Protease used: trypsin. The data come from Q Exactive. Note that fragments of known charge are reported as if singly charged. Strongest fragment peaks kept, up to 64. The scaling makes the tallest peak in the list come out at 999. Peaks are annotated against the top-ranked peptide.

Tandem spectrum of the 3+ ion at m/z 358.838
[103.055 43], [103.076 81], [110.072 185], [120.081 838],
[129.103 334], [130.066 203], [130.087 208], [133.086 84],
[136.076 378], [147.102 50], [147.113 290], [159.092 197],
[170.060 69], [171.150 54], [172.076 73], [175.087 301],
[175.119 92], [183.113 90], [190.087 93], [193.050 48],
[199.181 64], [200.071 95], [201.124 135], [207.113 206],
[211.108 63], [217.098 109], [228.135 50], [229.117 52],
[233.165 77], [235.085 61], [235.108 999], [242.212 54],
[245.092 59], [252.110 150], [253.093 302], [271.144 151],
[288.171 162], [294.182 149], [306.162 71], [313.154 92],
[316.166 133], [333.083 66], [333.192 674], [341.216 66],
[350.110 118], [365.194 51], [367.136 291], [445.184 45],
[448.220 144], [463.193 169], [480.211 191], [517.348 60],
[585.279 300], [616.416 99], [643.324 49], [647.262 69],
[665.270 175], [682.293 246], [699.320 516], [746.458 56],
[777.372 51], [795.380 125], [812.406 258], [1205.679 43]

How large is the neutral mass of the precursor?
1073.492 Da. Working: subtract the proton mass 1.00728 from the m/z, then multiply by 3.

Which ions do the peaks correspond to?
| m/z | ion |
|---|---|
| 147.113 | y_1 +K |
| 333.192 | y_2 +W |
| 448.220 | y_3 +D |
| 585.279 | y_4 +H |
| 699.320 | y_5 +N |
| 812.406 | y_6 +L |
| 129.103 | y_1-H2O |
| 130.087 | y_1-NH3 |
| 316.166 | y_2-NH3 |
| 682.293 | y_5-NH3 |
| 795.380 | y_6-NH3 |
| 245.092 | b_2-H2O |
| 235.108 | a_2 |
| 228.135 | internal-LN |
| 252.110 | internal-NH |
| 253.093 | internal-HD |
| 365.194 | internal-LNH |
| 367.136 | internal-NHD |
| 110.072 | immonium H |
| 120.081 | immonium F |
| 159.092 | immonium W |

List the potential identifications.
1. DFLNHDWK 0.99

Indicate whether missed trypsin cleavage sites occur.
The peptide contains none.

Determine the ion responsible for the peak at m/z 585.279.
m/z 585.279 is labelled y_4, which refers to the last 4 residues (HDWK), charge 1+.

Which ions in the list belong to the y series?
y1, y2, y3, y4, y5 and y6.

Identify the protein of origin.
adenylate cyclase (Tb04.3I12.1050, Q583D1), residues 948 to 955 (not unique: other genes encoding it, 5).